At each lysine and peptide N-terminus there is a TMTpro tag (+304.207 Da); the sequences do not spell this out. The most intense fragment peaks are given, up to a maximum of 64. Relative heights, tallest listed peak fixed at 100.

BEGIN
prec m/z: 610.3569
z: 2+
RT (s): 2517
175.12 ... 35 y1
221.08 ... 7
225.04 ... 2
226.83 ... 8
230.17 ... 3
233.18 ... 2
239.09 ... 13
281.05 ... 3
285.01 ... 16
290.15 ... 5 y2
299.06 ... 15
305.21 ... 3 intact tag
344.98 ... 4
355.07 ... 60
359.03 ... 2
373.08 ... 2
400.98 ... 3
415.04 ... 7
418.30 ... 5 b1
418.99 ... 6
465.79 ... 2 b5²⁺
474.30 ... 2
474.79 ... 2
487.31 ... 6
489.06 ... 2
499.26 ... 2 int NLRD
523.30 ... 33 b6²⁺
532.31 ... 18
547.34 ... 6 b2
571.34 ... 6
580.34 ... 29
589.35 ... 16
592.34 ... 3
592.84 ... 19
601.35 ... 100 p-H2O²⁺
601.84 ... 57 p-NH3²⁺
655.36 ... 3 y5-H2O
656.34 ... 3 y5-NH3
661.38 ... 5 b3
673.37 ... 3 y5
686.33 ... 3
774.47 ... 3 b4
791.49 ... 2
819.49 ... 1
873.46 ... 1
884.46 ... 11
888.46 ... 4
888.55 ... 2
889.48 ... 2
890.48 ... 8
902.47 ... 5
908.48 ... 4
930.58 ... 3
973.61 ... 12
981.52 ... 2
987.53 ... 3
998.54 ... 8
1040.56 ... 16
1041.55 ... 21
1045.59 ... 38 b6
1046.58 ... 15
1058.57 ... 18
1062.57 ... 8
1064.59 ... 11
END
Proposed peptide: LENLRDR (prob. 95%)
Modifications: only the fixed ones
Calculated mass: 1218.7005 Da
Precursor error: -1.0 ppm
Share of listed intensity explained: 42%
Bond coverage: 6 of 6
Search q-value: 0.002
Neutral mass: 1218.699 Da

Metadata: Proteolysis: trypsin. Which instrument? Orbitrap Fusion Lumos.